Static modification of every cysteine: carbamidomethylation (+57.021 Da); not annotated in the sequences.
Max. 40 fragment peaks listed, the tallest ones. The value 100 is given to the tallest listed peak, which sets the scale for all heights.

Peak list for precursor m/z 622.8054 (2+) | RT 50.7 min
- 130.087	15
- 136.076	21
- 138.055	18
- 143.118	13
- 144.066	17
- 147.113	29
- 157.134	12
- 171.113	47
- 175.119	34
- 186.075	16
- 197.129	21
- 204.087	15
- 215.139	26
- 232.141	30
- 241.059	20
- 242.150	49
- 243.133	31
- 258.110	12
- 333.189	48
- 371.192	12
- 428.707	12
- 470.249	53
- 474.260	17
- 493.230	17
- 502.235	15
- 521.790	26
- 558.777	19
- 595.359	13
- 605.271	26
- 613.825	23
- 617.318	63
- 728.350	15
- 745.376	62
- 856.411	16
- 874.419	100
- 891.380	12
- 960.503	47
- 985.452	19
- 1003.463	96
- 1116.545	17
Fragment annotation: y(1) (175.119), y(2) (232.141), y(3) (333.189), y(4) (470.249), y(5) (617.318), y(6) (745.376), y(7) (874.419), y(8) (1003.463), y(8)++ (502.235), y(9) (1116.545), y(9)++ (558.777), b(3) (242.150), b(4) (371.192), y(6)-NH3 (728.350), y(7)-H2O (856.411), y(7)-H2O++ (428.707), y(8)-H2O (985.452), y(8)-H2O++ (493.230), int LE-CO (215.139), int LE (243.133), int EQ (258.110)
Peptide: GALEEQFHTGR
P(correct): 0.99
Modified residues: none
Molecular formula: C53H81N17O18
Matched intensity: 65%
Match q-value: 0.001
Protein match: 40S ribosomal protein S8 (RpS8, Q5UAN6)
Residues: 160-170
Observed mass: 1243.596 Da
Specificity: one end was not made by the enzyme
Residues the ladder does not order: G1-A2

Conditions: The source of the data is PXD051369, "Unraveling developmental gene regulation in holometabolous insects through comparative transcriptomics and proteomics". The sample is from Bombyx mori. Sample conditions: material: whole animal; time: pupa, day 3 post-pupation; stage: pupa. The proteins were cleaved with trypsin. Data were collected with HCD fragmentation on Orbitrap Exploris 480.